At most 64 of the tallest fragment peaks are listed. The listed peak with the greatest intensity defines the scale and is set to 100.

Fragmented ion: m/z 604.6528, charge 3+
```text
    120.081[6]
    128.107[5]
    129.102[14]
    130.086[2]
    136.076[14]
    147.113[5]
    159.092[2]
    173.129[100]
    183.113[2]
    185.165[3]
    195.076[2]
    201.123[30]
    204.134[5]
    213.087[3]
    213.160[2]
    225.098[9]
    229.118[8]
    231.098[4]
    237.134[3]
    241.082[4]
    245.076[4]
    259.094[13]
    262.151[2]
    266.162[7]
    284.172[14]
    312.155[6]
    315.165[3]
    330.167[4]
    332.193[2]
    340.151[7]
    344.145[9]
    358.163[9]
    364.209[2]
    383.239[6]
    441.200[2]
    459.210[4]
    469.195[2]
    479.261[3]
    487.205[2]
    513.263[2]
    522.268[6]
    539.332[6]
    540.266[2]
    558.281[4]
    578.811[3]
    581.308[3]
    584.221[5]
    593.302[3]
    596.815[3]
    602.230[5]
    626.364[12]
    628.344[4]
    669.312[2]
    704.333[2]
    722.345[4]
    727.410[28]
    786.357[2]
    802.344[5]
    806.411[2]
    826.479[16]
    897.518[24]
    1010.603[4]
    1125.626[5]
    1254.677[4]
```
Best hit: TVEEVEN[+0.9840]IAVTSGVVHK
Conf.: 0.99
Modifications: deamidation on N7 | Elemental formula: C78H130N20O29 | Mass error: +2.9 ppm | Matched intensity: 78% | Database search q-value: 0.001 | Protein: Gamma-synuclein (SNCG, Q9NZ50) | Protein positions: 81-97 | Neutral mass: 1810.937 Da
Peak annotations: {"y(1)": 147.113, "y(2)": 284.172, "y(3)": 383.239, "y(5)": 539.332, "y(6)": 626.364, "y(7)": 727.410, "y(7)^2+": 364.209, "y(8)": 826.479, "y(9)": 897.518, "y(10)": 1010.603, "y(11)": 1125.626, "y(12)": 1254.677, "y(15)^2+": 806.411, "b(2)": 201.123, "b(3)": 330.167, "b(4)": 459.210, "b(5)": 558.281, "b(7)": 802.344, "y(1)-H2O": 129.102, "y(1)-NH3": 130.086, "y(2)-H2O": 266.162, "b(2)-H2O": 183.113, "b(3)-H2O": 312.155, "b(4)-H2O": 441.200, "b(5)-H2O": 540.266, "b(6)-H2O": 669.312, "a(2)": 173.129, "internal-VE": 229.118, "internal-EE-CO": 231.098, "internal-VH": 237.134, "internal-EE-H2O": 241.082, "internal-EN[+0.9840]": 245.076, "internal-EE": 259.094, "internal-VEE-H2O": 340.151, "internal-VEN[+0.9840]": 344.145, "internal-VEE": 358.163, "internal-EEVE": 487.205}

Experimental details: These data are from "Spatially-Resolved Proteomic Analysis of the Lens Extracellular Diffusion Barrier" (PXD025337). The sample analysed here came from Bos taurus. Sample conditions: material: lens cortex (laser capture microdissected). Digestion protease: trypsin. The instrument in this experiment was Q Exactive Plus; ions were fragmented by HCD.